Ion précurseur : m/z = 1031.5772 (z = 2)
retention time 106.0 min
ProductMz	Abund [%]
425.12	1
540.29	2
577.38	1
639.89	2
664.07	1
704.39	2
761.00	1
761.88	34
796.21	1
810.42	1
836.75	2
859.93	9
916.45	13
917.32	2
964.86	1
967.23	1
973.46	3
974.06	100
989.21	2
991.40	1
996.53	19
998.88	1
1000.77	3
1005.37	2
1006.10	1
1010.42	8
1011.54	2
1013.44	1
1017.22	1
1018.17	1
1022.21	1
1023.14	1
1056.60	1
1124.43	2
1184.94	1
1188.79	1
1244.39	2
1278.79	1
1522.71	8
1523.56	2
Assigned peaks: {"y5": 540.29, "b10": 1522.71, "b10^2": 761.88, "b12^2": 859.93, "b13^2": 916.45, "b14^2": 974.06, "b10 iso1": 1523.56}
Peptide call: [+229.1629]-ALYSLGSK[+229.1629]EDPVLDP
How sure: confident
Chemical formula: C88[13C]8H154N18[15N]2O29
Calculated mass: 2061.1400 Da
Error: -0.1 ppm
Matched intensity: 69%
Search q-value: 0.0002
Protein's organism: Mus musculus
Measured neutral mass: 2061.140 Da

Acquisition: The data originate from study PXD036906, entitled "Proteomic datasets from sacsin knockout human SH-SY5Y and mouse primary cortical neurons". The specimen is from Mus musculus. The proteins were cleaved with trypsin. Which fragmentation method? CID. Fragment masses are of low resolution, good to about 0.5 m/z.